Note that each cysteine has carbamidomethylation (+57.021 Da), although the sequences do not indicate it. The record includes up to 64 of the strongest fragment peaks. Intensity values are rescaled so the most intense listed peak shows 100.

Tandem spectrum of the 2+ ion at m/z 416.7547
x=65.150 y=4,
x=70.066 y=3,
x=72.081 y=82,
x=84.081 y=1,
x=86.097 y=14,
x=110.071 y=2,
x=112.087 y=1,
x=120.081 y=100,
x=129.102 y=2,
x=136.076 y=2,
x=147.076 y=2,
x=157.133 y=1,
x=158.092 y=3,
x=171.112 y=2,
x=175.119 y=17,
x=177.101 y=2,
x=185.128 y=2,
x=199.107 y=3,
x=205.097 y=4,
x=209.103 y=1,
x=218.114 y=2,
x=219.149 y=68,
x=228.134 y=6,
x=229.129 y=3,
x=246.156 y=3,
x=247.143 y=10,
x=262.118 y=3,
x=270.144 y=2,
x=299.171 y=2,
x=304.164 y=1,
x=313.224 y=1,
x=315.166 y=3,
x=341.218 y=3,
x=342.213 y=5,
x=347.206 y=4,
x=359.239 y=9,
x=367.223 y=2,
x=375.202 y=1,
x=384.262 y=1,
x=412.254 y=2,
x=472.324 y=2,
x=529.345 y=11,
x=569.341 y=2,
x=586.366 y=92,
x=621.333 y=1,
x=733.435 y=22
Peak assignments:
| m/z | ion |
|---|---|
| 175.119 | y1 +R |
| 246.156 | y2 +A |
| 359.239 | y3 +L |
| 472.324 | y4 +I |
| 529.345 | y5 +G |
| 586.366 | y6 +G |
| 733.435 | y7 +F |
| 367.223 | y7++ |
| 247.143 | b2 +VF |
| 304.164 | b3 +G |
| 158.092 | y1-NH3 |
| 342.213 | y3-NH3 |
| 569.341 | b6-H2O |
| 219.149 | a2 |
| 157.133 | internal LA-CO |
| 171.112 | internal GI |
| 177.101 | internal FG-CO |
| 185.128 | internal LA |
| 205.097 | internal FG |
| 228.134 | internal GGI |
| 262.118 | internal FGG |
| 341.218 | internal GGIL |
| 375.202 | internal FGGI |
| 72.081 | Imm-V |
| 86.097 | Imm-L/I |
| 112.087 | Imm-R-NH3 |
| 120.081 | Imm-F |
Putative peptide: VFGGILAR (confidence 99%)
PTMs: none
Chemical formula: C39H65N11O9
Monoisotopic mass: 831.4967 Da
Intensity explained: 92%
Bonds covered: 7 of 7
Protein: Phosphoribosylaminoimidazolecarboxamide formyltransferase/IMP cyclohydrolase (purH_1, D8DZZ6)
Position in protein: 75-82
Species: Segatella baroniae

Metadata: Organism of origin: Segatella baroniae B14. Sample details: strain: B14; material: cells; medium: M2-B. Protein digestion was performed with trypsin. MS/MS on Q Exactive HF, fragmentation by HCD.